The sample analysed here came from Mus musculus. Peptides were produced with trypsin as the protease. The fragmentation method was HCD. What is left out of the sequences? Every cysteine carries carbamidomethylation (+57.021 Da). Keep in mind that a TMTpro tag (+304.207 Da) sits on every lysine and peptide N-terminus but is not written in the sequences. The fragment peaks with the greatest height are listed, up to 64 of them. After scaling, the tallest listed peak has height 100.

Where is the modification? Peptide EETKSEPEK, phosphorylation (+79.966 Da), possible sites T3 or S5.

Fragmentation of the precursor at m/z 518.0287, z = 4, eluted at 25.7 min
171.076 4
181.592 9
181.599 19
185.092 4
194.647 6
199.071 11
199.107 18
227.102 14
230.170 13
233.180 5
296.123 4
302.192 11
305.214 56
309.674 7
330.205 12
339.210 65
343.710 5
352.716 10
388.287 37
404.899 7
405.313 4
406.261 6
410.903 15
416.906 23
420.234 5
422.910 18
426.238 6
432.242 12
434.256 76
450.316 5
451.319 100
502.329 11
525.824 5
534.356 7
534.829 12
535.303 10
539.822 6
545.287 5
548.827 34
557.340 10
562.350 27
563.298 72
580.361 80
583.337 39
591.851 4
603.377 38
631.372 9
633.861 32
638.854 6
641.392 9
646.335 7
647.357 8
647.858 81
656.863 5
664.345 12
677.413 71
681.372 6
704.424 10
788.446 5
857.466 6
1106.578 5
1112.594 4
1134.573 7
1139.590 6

Result: site S5, EETKS[+79.9663]EPEK. Ion(s) b4++ at 548.827 and b3+ at 664.345: match for S5, no match for T3.

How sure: 0.98
Fragment annotation:
199.107  int. EP-CO
227.102  int. EP
305.214  intact tag
330.205  y3-H2O++
339.210  y3++
406.261  a1+
434.256  b1+
451.319  y1+
534.356  int. TK
535.303  a2+
539.822  b4-H2O++
545.287  b2-H2O+
548.827  b4++
562.350  y2-H2O+
563.298  b2+
580.361  y2+
583.337  b5-H3PO4++
646.335  b3-H2O+
647.858  b6-H3PO4++
664.345  b3+
677.413  y3+
788.446  y4-H2O+